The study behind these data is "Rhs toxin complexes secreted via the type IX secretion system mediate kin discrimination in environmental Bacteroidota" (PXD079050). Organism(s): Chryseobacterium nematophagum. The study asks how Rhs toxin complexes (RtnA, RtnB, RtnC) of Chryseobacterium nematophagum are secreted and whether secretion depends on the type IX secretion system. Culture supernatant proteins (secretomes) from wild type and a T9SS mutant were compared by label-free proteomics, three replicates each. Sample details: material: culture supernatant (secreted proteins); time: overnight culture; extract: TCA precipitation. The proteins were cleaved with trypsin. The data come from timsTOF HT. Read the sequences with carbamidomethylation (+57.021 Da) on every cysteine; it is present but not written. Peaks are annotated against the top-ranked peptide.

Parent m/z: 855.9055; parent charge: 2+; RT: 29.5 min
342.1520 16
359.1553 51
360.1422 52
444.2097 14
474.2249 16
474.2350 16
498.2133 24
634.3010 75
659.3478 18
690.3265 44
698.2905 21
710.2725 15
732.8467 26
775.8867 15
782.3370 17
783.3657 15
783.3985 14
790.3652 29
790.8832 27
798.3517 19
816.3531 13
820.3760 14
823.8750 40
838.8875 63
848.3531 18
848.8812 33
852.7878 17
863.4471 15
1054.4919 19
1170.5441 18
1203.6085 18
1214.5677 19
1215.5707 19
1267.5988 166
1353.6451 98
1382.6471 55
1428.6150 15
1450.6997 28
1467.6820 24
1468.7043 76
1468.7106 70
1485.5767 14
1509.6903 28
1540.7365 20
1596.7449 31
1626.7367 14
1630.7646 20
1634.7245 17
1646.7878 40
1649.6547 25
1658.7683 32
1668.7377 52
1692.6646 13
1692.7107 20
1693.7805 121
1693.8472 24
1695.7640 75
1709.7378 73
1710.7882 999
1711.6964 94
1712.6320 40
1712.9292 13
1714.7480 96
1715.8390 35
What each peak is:
m/z 1170.5441: y10
m/z 1267.5988: y11 +P
m/z 634.3010: y11^2
m/z 444.2097: b4
m/z 783.3657: b8
m/z 1203.6085: y11-64
Best candidate: SLENPGGQEM[+15.9949]ITQYK
Chance of being right: 60%
Could also be: -